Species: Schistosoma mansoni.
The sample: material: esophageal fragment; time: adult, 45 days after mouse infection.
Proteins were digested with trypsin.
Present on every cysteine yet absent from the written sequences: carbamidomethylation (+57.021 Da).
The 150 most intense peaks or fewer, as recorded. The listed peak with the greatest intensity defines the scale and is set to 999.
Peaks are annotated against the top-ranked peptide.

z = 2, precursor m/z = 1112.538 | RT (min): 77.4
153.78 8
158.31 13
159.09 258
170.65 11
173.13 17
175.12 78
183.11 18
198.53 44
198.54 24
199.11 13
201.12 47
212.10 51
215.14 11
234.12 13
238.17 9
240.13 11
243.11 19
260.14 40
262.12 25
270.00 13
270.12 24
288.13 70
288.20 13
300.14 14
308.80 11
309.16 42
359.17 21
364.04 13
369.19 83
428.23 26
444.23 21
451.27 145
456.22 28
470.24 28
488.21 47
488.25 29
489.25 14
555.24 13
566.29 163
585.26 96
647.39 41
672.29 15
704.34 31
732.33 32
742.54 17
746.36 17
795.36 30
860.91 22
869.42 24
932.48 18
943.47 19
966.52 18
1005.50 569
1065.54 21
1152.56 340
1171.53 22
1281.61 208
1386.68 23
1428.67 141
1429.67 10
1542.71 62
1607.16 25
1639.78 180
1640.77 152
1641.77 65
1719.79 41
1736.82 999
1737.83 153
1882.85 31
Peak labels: y1 +R = 175.12 | y2 +L = 288.20 | y3 +Y = 451.27 | y4 +D = 566.29 | y6 +ND = 795.36 | y8 +PL = 1005.50 | y9 +F = 1152.56 | y10 +E = 1281.61 | y11 +F = 1428.67 | y12 +N = 1542.71 | y13 +P = 1639.78 | y14 +P = 1736.82 | b2 +VT = 201.12 | b4 +WT = 488.25 | b8 = 943.47 | y14-17 = 1719.79 | b2-18 = 183.11 | b3-18 = 369.19 | b4-18 = 470.24 | a2 = 173.13 | int TP = 199.11 | int PN = 212.10 | int NF-28 = 234.12 | int TW-28 = 260.14 | int NF = 262.12 | int TW-18 = 270.12 | int TW = 288.13 | int PPN = 309.16 | int PNF = 359.17 | int PPNF = 456.22 | int PNFE = 488.21 | int PLNDD = 555.24 | int PPNFE = 585.26 | int PPNFEF = 732.33 | Imm-W = 159.09 | b4 iso1 = 489.25 | y11 iso1 = 1429.67 | y13 iso1 = 1640.77 | y13 iso2 = 1641.77 | y14 iso1 = 1737.83
Assignment: VTWTPPNFEFPLNDDYLR (confidence 99%)
Chemical formula: C105H146N24O30; Calculated mass: 2223.0637 Da; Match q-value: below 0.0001; Organism: Schistosoma mansoni; Observed mass: 2223.061 Da